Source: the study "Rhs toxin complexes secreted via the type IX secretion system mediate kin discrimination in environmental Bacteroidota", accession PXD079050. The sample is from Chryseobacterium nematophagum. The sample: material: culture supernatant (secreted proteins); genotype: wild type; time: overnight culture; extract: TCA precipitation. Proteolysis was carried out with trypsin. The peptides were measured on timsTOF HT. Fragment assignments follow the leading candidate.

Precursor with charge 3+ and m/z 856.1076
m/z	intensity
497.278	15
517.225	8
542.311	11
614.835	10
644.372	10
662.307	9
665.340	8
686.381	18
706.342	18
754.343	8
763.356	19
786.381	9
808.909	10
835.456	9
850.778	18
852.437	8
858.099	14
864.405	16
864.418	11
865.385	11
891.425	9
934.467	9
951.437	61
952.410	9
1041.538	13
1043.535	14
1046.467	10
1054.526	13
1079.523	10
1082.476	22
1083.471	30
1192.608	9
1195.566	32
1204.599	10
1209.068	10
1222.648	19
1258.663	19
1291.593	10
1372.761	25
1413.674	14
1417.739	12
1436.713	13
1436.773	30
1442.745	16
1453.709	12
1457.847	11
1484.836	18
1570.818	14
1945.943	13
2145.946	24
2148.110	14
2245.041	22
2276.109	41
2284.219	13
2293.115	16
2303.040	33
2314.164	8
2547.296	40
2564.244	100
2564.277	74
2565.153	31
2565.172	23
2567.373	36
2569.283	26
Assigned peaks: 662.307 = y6; 763.356 = y7 +T; 864.405 = y8 +T; 951.437 = y9 +S; 1082.476 = y10 +M; 1195.566 = y11 +L; 1258.663 = b11; 686.381 = b12(2+) +I; 1484.836 = b13 +L; 2148.110 = b19; 517.225 = y5-NH3
Peptide call: IKDVIFLDEANILMSTTQDGSQK - fairly high
Mods: none
Calculated monoisotopic mass: 2565.2996 Da
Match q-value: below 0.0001